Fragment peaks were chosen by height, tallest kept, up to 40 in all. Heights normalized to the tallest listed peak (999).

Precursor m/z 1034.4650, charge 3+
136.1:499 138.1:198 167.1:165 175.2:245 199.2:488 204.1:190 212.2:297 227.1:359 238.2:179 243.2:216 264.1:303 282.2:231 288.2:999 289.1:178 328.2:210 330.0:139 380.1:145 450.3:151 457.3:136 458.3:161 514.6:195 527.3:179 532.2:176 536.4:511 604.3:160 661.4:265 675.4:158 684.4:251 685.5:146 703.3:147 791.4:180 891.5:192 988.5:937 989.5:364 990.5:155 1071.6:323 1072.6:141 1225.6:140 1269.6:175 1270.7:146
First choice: none found

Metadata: Sample source (organism): Mus musculus. The spectra were recorded on Orbitrap Fusion Lumos. MS2 resolution: low (0.5 m/z tolerance).